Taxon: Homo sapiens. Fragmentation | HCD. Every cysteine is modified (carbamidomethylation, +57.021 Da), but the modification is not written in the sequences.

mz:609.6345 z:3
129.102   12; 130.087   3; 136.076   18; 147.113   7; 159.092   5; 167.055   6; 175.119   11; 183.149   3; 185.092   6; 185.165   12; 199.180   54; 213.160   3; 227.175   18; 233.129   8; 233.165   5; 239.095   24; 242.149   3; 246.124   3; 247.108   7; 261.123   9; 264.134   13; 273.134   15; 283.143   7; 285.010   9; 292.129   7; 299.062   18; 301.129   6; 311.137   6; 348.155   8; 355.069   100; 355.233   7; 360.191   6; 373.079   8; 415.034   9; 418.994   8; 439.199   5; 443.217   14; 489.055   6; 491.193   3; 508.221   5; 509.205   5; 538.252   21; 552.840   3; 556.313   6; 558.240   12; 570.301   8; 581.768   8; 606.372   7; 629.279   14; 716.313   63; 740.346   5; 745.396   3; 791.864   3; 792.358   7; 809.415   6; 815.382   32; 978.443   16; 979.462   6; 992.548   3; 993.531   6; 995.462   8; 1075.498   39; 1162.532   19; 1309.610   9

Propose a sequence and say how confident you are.
#1 LIQYFSPYVSADMHR	99%

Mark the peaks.
immonium Y 136.076, y1 175.119, int(SP) 185.092, a2 199.180, b2 227.175, int(PY-CO) 233.129, int(IQ) 242.149, int(PY) 261.123, int(QY-CO) 264.134, int(YF-CO) 283.143, int(QY) 292.129, int(YF) 311.137, int(SPY) 348.155, b3 355.233, int(PYV) 360.191, int(QYF) 439.199, y3 443.217, y9^2+ 538.252, y4 558.240, y10^2+ 581.768, y5 629.279, y6 716.313, y13-H2O^2+ 791.864, y7 815.382, y8 978.443, y9 1075.498, y10 1162.532

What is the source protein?
COP9 signalosome complex subunit 1 (GPS1, Q13098), residues 374 to 388.